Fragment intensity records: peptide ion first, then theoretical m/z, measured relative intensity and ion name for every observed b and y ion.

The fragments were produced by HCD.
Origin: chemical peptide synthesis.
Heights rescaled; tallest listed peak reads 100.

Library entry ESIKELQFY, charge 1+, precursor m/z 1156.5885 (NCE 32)
182.081/5 <y1>,
217.082/13 <b2>,
329.150/4 <y2>,
330.166/10 <b3>,
458.261/28 <b4>,
587.304/100 <b5>,
700.388/58 <b6>,
827.430/23 <y6>,
828.446/30 <b7>,
940.514/8 <y7>,
975.515/17 <b8>

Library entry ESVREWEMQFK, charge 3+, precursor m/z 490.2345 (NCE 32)
147.113/36 <y1>,
217.082/5 <b2>,
277.144/7 <y4 2+>,
294.181/79 <y2>,
422.240/24 <y3>,
553.280/100 <y4>,
577.277/31 <y8 2+>,
626.811/26 <y9 2+>,
670.327/26 <y10 2+>,
682.323/66 <y5>,
787.373/7 <b6>,
868.402/7 <y6>,
916.416/3 <b7>

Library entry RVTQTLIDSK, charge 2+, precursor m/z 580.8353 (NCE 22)
147.113/8 <y1>,
234.145/100 <y2>,
349.172/12 <y3>,
350.211/2 <b6 2+>,
406.753/1 <b7 2+>,
462.256/3 <y4>,
485.283/1 <b4>,
507.783/2 <b9 2+>,
586.331/3 <b5>,
699.415/6 <b6>,
812.499/11 <b7>,
927.526/60 <b8>,
1014.558/7 <b9>

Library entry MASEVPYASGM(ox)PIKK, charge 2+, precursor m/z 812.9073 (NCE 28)
147.113/1 <y1>,
203.085/4 <b2>,
275.208/2 <y2>,
290.117/3 <b3>,
419.159/23 <b4>,
485.345/4 <y4>,
518.228/15 <b5>,
554.297/15 <y10 2+>,
603.831/6 <y11 2+>,
668.352/1 <y12 2+>,
689.401/2 <y6>,
711.869/5 <y13 2+>,
747.387/2 <y14 2+>,
776.433/6 <y7>,
847.471/4 <y8>,
849.381/1 <b8>,
1010.534/4 <y9>,
1107.587/100 <y10>,
1140.470/1 <b11>,
1206.655/5 <y11>,
1335.698/1 <y12>,
1422.730/1 <y13>